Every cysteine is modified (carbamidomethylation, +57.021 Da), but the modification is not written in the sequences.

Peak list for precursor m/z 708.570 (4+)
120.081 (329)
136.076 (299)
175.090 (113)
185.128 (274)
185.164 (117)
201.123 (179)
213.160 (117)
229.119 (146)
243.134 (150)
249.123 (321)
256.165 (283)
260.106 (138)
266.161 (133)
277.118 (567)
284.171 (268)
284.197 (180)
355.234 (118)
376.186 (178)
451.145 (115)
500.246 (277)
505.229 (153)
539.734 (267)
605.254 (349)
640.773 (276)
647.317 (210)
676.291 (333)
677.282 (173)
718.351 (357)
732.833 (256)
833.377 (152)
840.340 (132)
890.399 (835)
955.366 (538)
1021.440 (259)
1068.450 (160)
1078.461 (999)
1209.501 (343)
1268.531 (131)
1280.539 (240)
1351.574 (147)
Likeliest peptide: FEVEDGYDLEAVLAAMGMGDAFSEHK
Reliability: firm
Modified residues: none
Monoisotopic mass: 2830.2466 Da
Intensity explained: 99%
Bond coverage: 20 of 25
From protein: Serpin B13 (SERPINB13, Q9UIV8)
Measured neutral mass: 2830.251 Da
Order not shown by the fragments: F1-E2, D5-G6, E10-A11, S23-E24, H25-K26
Explained peaks: 120.081 = imm F, 136.076 = imm Y, 185.128 = internal LA, 185.164 = internal VL-CO, 201.123 = internal EV-CO, 213.160 = internal VL, 229.119 = internal EV, 243.134 = internal LE, 249.123 = a2, 256.165 = internal LAA, 260.106 = internal AMG, 266.161 = y2-H2O, 277.118 = b2, 284.171 = y2, 284.197 = internal AVL, 355.234 = internal AVLA, 376.186 = b3, 451.145 = internal DGYD, 500.246 = y4, 505.229 = b4, 539.734 = y10++, 605.254 = y11++, 640.773 = y12++, 647.317 = y5, 676.291 = y13++, 677.282 = b6, 718.351 = y6, 732.833 = y14++, 833.377 = y7, 840.340 = b7, 890.399 = y8, 955.366 = b8, 1021.440 = y9, 1068.450 = b9, 1078.461 = y10, 1209.501 = y11, 1268.531 = b11, 1280.539 = y12, 1351.574 = y13

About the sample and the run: Material from Homo sapiens was analysed. The peptides come from proteins digested with trypsin. Fragmentation mode: HCD.